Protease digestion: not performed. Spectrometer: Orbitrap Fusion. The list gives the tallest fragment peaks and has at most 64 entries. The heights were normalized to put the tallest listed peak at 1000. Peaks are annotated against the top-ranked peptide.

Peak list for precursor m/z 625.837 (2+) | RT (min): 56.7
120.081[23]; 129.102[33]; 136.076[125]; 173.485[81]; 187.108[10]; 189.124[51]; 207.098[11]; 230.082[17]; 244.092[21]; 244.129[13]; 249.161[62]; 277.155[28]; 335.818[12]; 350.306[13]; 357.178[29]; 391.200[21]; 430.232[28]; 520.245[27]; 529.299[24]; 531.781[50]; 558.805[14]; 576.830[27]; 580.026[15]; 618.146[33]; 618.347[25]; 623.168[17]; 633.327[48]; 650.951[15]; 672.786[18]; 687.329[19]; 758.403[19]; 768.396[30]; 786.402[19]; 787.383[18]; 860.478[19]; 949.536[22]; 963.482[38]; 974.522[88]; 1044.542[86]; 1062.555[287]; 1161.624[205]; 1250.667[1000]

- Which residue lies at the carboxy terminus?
  A (alanine).

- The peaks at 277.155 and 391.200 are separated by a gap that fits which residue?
  The interval measures 114.045 and matches asparagine (N), residue mass 114.043.

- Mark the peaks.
  * 136.076 = immonium Y
* 187.108 = int(SV)
* 189.124 = y2
* 244.092 = int(NE)
* 244.129 = int(KD)
* 249.161 = a2
* 277.155 = b2
* 357.178 = int(LNE)
* 391.200 = b3
* 430.232 = int(KDSV)
* 520.245 = b4
* 531.781 = b9++
* 618.347 = y6
* 633.327 = b5
* 860.478 = y8
* 963.482 = b8
* 974.522 = y9
* 1044.542 = b9-H2O
* 1062.555 = b9
* 1161.624 = b10
* 1250.667 = parent

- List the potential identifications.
  YLNEIKDSVVA (prob. 99%)

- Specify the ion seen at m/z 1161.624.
  Peak m/z 1161.624 -> b10: the first 10 residues (YLNEIKDSVV), charge 1+.

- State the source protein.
  Elongation factor 2 (EEF2, P13639), residues 671 to 681.

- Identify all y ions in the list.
  y2, y6, y8 and y9.